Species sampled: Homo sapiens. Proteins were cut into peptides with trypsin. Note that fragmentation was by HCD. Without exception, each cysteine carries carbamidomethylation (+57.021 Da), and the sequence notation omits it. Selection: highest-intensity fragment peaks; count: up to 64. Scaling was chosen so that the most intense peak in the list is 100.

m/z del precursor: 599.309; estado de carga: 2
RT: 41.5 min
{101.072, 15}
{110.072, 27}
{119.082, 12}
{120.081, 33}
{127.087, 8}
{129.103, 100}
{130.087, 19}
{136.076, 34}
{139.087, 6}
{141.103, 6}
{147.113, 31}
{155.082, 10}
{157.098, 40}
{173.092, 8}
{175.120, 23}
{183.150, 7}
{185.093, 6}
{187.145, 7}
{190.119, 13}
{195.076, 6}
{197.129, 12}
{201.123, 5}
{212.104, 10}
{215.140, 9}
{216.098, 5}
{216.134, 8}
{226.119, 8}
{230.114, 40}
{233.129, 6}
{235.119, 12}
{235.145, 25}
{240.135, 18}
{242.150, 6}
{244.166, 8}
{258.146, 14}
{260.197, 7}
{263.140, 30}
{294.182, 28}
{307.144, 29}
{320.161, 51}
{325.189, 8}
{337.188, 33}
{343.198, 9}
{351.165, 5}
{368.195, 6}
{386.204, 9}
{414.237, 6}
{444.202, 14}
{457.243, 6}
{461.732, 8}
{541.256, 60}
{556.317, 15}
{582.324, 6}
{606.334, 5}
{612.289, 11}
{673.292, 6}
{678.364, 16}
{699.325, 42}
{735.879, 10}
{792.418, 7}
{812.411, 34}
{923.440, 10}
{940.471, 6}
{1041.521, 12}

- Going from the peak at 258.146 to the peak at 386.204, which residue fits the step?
  The gap is 128.058, which matches glutamine (Q), residue mass 128.059.

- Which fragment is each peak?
  y(1) +K (147.113) | y(2) +C (307.144) | y(3) +H (444.202) | y(4) +P (541.256) | y(5) +A (612.289) | y(6) +S (699.325) | y(7) +L (812.411) | y(8) +Q (940.471) | y(9) +T (1041.521) | b(1) +(carb)-I (157.098) | b(2) +T (258.146) | b(3) +Q (386.204) | y(1)-NH3 (130.087) | y(8)-NH3 (923.440) | y(8)-H2O++ (461.732) | b(2)-H2O (240.135) | b(3)-H2O (368.195) | a(1) (129.103) | int(LS) (201.123) | int(TQ-H2O) (212.104) | int(TQ) (230.114) | int(PH) (235.119) | int(QL) (242.150) | int(TQL-H2O) (325.189) | int(TQL) (343.198) | Q immonium (101.072) | H immonium (110.072)

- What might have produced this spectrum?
  (carb)-ITQLSAPHCK
Confidence: 99%

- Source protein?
  2-aminomuconic semialdehyde dehydrogenase (ALDH8A1, Q9H2A2), residues 239 to 248.